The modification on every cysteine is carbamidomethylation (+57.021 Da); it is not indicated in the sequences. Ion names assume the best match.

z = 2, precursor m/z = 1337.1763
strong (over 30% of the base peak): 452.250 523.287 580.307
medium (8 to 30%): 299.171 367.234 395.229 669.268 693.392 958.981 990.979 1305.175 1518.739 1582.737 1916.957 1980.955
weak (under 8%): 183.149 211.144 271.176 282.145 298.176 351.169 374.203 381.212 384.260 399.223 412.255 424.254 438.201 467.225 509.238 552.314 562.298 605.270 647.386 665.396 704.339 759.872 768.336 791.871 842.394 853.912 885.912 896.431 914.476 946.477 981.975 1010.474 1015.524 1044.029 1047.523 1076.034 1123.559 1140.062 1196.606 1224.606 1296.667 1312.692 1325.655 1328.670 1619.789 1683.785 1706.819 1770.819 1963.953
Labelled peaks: 351.169 y3 +GM[+15.9949]K, 438.201 y4 +S, 509.238 y5 +A, 669.268 y6 +C, 768.336 y7 +V, 896.431 y8 +K, 1010.474 y9 +N, 1123.559 y10 +I, 1224.606 y11 +T, 1325.655 y12 +T, 1582.737 y14 +PC, 791.871 y14^2, 1683.785 y15 +T, 842.394 y15^2, 1770.819 y16 +S, 885.912 y16^2, 1980.955 y18 +PI, 990.979 y18^2, 1047.523 y19^2 +L, 1076.034 y20^2 +G, 1140.062 y22^2 +GA, 1196.606 y23^2 +L, 282.145 b3 +[-17.0265]-QAV, 395.229 b4 +L, 452.250 b5 +G, 523.287 b6 +A, 580.307 b7 +G, 693.392 b8 +L, 374.203 y4-64, 605.270 y6-64, 704.339 y7-64, 946.477 y9-64, 1518.739 y14-64, 759.872 y14-64^2, 1619.789 y15-64, 1706.819 y16-64, 853.912 y16-64^2, 1916.957 y18-64, 958.981 y18-64^2, 981.975 y18-18^2, 1015.524 y19-64^2, 1044.029 y20-64^2, 562.298 b7-18, 367.234 a4, 424.254 a5, 552.314 a7, 665.396 a8, 1305.175 p-64^2, 1328.670 p-17^2, 183.149 int LP-28, 211.144 int LP, 298.176 int PIS, 299.171 int LGAG, 399.223 int PIST
Likeliest peptide: [-17.0265]-QAVLGAGLPISTPCTTINKVCASGM[+15.9949]K
Certainty: high, 99%
Molecular formula: C113H193N31O37S3 | Theoretical neutral mass: 2672.3336 Da | Bond coverage: 19 of 25 | From protein: Acetyl-CoA acetyltransferase, mitochondrial (ACAT1, P24752) | Protein positions: 106-131 | Precursor neutral mass: 2672.338 Da | Residues the ladder does not order: Q1-V3, P9-I10, P13-C14, G24-K26

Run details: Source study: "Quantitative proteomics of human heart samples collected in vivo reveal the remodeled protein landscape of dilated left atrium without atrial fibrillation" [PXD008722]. The biological source of the sample is Homo sapiens. Experimental condition: material: right atrium biopsy; clinical group: mitral valve regurgitation; fraction: 6. The proteins underwent trypsin digestion. Which instrument and fragmentation? Q Exactive and HCD.